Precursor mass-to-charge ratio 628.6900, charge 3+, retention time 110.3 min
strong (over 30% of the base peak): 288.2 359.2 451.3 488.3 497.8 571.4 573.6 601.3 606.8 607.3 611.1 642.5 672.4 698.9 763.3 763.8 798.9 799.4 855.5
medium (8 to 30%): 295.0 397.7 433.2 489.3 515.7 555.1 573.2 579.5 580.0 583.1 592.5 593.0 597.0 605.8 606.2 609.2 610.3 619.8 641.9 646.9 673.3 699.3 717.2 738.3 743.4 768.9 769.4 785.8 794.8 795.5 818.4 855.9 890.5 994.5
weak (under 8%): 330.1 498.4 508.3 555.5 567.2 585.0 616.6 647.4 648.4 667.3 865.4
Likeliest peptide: (tmtpro)-AASLFAEFAALEALR
Reliability: 99%
Chemical formula: C81[13C]7H139N19[15N]2O24
Share of listed intensity explained: 53%
Protein match: 3-oxoacyl-[acyl-carrier-protein] synthase, KASII (KY5_4558c, A0A291QDI7)
Order taken from the database: A1-L4, F5-A6
Interpreted peaks: 288.2: y2, 359.2: y3, 488.3: y4, 489.3: y4 isotope, 497.8: b7 2+, 571.4: b8 2+, 601.3: y5, 606.8: b9 2+, 610.3: y11-H2O 2+, 619.8: y11 2+, 642.5: b10 2+, 647.4: b4, 672.4: y6, 673.3: y6 isotope, 698.9: b11 2+, 743.4: y7, 763.3: b12 2+, 798.9: b13 2+, 855.5: b14 2+, 865.4: b6, 890.5: y8, 994.5: b7

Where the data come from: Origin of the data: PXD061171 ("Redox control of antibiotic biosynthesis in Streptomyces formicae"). Sample organism: Streptomyces formicae. Sample details: material: whole-cell biomass; medium: SFM agar; time: 5 days growth. Cleavage enzyme: trypsin. Spectra were recorded on Orbitrap Eclipse using CID fragmentation. Expect fragment mass errors of up to 0.5 m/z.